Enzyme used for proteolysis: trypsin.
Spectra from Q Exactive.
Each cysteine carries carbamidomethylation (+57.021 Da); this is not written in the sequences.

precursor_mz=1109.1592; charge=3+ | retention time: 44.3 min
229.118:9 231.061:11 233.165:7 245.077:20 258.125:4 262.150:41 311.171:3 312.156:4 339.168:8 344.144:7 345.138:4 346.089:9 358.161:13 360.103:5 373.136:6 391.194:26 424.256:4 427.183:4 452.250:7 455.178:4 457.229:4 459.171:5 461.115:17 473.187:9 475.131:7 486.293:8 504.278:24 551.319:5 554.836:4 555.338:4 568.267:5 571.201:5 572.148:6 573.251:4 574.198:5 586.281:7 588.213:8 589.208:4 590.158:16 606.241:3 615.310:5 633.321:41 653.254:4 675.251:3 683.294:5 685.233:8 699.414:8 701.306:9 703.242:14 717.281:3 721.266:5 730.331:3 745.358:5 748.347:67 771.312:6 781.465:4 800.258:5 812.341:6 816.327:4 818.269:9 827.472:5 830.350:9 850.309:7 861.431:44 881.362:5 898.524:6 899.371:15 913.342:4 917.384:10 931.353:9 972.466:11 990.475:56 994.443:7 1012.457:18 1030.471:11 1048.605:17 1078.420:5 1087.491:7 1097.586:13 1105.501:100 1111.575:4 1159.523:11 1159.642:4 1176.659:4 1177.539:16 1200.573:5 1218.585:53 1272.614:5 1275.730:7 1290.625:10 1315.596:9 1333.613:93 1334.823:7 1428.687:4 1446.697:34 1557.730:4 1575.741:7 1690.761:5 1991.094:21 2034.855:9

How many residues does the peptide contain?
Length: 29 residues.

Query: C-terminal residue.
Arginine, i.e. R.

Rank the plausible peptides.
  AGISEQDESLFIDDDDELDLDELDELESR, 99%

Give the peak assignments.
229.118 is int ID; 231.061 is int DD; 245.077 is int DE; 262.150 is y2; 311.171 is b4-H2O; 344.144 is int IDD; 345.138 is int SEQ; 346.089 is int DDD; 358.161 is int DEL; 360.103 is int DDE; 373.136 is int EQD; 391.194 is y3; 457.229 is int LDLD; 459.171 is int IDDD; 461.115 is int DDDD; 473.187 is int DDEL; 475.131 is int DDDE; 504.278 is y4; 568.267 is b6-H2O; 586.281 is b6; 615.310 is y5-H2O; 633.321 is y5; 683.294 is b7-H2O; 701.306 is b7; 730.331 is y6-H2O; 748.347 is y6; 812.341 is b8-H2O; 830.350 is b8; 861.431 is y7; 899.371 is b9-H2O; 917.384 is b9; 972.466 is y8-H2O; 990.475 is y8; 1012.457 is b10-H2O; 1030.471 is b10; 1087.491 is y9-H2O; 1105.501 is y9; 1159.523 is b11-H2O; 1177.539 is b11; 1200.573 is y10-H2O; 1218.585 is y10; 1272.614 is b12-H2O; 1290.625 is b12; 1315.596 is y11-H2O; 1333.613 is y11; 1428.687 is y12-H2O; 1446.697 is y12; 1557.730 is y13-H2O; 1575.741 is y13; 1690.761 is y14

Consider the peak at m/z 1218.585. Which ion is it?
m/z: 1218.585 | Ion: y10 | Description: the last 10 residues (LDELDELESR), charge 1+

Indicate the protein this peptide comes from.
C3H1-type domain-containing protein (LOC112284109, A0A2K1KG62, Physcomitrium patens), residues 331 to 359.